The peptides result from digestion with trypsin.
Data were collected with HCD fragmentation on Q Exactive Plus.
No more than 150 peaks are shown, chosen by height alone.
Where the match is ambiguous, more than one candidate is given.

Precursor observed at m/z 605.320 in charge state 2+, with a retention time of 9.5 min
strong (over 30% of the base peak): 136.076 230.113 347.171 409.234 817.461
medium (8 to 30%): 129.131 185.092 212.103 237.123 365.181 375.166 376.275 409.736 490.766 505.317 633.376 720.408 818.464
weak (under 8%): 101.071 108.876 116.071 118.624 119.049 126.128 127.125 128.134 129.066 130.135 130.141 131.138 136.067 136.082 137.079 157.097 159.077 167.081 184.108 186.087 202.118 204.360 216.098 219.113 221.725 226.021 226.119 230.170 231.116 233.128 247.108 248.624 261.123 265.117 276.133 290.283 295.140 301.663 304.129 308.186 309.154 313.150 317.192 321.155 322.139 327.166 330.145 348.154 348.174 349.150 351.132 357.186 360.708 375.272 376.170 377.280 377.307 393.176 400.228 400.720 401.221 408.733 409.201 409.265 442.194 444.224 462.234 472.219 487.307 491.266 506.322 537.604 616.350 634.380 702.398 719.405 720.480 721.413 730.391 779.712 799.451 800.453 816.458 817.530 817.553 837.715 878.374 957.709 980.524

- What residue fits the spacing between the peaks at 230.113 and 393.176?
  Difference 163.063, in line with tyrosine (Y) (residue mass 163.063).

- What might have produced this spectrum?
  AGTYPSQEK[TMT6plex] (secure, 99%)

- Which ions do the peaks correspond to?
  a2 (101.07); reporter (126.13); reporter (127.13); reporter (128.13); reporter (129.13); reporter (130.14); reporter (130.14); reporter (131.14); Imm-Y (136.08); Imm-Y+i (137.08); int PS-CO (157.10); int GT (159.08); int PS-H2O (167.08); int PS (185.09); a3 (202.12); b3-H2O (212.10); int SQ (216.10); b3 (230.11); whole tag (230.17); b3+i (231.12); int YP-CO (233.13); int TY-CO (237.12); int TY-H2O (247.11); int YP (261.12); int TY (265.12); int PSQ-H2O (295.14); int GTY-H2O (304.13); int PSQ (313.15); int GTY (322.14); int YPS-H2O (330.15); int YPS (348.15); y4^2 (360.71); a4 (365.18); b4-H2O (375.17); b4-H2O+i (376.17); y1 (376.28); y1+i (377.28); b4 (393.18); y5-H2O^2 (400.23); y5-NH3^2 (400.72); y5-NH3^2+i (401.22); y5^2 (409.23); y5^2+i (409.74); int PSQE (442.19); b5-H2O (472.22); y2-H2O (487.31); y6^2 (490.77); y6^2+i (491.27); y2 (505.32); y2+i (506.32); y3-NH3 (616.35); y3 (633.38); y3+i (634.38); y4-H2O (702.40); y4 (720.41); y4+i (721.41); y5-H2O (799.45); y5-H2O+i (800.45); y5 (817.46); y5+i (818.46); y6 (980.52)